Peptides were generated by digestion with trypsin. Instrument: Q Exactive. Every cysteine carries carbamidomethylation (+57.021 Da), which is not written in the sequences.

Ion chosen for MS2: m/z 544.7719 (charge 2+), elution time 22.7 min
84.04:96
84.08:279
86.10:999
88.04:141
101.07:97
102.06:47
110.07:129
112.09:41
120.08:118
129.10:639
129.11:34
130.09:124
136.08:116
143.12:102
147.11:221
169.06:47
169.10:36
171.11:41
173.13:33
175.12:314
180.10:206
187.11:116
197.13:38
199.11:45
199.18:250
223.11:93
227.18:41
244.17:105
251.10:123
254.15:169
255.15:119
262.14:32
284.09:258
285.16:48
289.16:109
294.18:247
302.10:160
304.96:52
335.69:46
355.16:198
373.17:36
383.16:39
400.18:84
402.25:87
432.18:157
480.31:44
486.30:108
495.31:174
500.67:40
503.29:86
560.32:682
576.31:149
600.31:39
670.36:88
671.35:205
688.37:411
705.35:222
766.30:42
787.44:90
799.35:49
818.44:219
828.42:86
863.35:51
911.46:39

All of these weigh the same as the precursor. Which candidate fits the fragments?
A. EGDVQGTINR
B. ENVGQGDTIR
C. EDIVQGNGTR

Option A: EGDVQGTINR. Ion types: b and y; matched: 8 for A, 2 for B and 1 for C.

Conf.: 99%
Identified fragments: E-H2O immonium at 84.04; L/I immonium at 86.10; D immonium at 88.04; Q immonium at 101.07; a1 at 102.06; R-NH3 immonium at 112.09; R immonium at 129.11; b2-H2O at 169.06; y1 at 175.12; b3-H2O at 284.09; int. VQG at 285.16; y2 at 289.16; b3 at 302.10; y6-H2O++ at 335.69; b4-H2O at 383.16; int. GDVQ at 400.18; y3 at 402.25; y4 at 503.29; y5 at 560.32; y6-H2O at 670.36; y6-NH3 at 671.35; y6 at 688.37; y7 at 787.44